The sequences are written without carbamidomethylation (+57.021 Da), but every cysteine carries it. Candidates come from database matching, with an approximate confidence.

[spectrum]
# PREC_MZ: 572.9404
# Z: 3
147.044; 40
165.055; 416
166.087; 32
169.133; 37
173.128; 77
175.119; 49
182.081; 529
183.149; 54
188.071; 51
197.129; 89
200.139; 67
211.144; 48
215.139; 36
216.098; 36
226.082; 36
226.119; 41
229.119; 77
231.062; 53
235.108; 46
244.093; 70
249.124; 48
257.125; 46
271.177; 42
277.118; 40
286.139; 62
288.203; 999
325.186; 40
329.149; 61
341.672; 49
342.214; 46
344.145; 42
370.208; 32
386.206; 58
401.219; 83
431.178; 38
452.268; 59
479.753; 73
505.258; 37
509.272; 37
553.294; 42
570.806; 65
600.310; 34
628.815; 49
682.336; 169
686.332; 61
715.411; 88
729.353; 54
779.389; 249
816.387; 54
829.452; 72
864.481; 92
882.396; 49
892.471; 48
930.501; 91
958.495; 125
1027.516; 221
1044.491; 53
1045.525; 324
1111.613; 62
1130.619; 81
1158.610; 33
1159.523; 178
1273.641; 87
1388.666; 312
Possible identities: {"TKTRVENESLDDFY": "99%"}
Mods: none | Chemical formula: C74H113N19O28 | Theoretical neutral mass: 1715.8002 Da | Share of listed intensity explained: 35% | Bonds covered: 8 of 13 | Residues the ladder does not order: T1-E6
Interpreted peaks: y1 (182.08); y2 (329.15); b6 (715.41); b7 (829.45); b8 (958.50); b8++ (479.75); b9 (1045.53); b10 (1158.61); b11 (1273.64); b12 (1388.67); b9-H2O (1027.52); b10-H2O++ (570.81); b11-NH3++ (628.82); a8 (930.50); a10 (1130.62); internal LDD (344.15); internal SLDD (431.18)

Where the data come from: Origin (species): Caenorhabditis elegans. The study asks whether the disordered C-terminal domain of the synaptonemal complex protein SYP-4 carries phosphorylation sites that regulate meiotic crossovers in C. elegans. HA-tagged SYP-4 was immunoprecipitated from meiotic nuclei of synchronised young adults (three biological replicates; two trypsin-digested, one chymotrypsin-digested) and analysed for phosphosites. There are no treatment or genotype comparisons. Meiotic nuclei isolated from young adults; anti-HA immunoprecipitation of SYP-4::HA, SDS-PAGE, in-gel trypsin or chymotrypsin digestion; nanoLC C18 (HSS T3) coupled to Orbitrap Fusion Lumos, positive mode, data-dependent MS/MS; Mascot search with phospho (STY). Sample details: strain: syp-4::ha(ie29); gfp::cosa-1(meIs8); genotype: HA-tagged SYP-4, GFP-tagged COSA-1; material: meiotic nuclei from germline; time: young adult (48 hours after L1); medium: peptone-enriched nematode growth medium with E. coli OP50; treatment: bait: anti-HA antibody (SYP-4::HA); extract: anti-HA immunoprecipitation, in-gel digestion. Protein digestion was performed with chymotrypsin.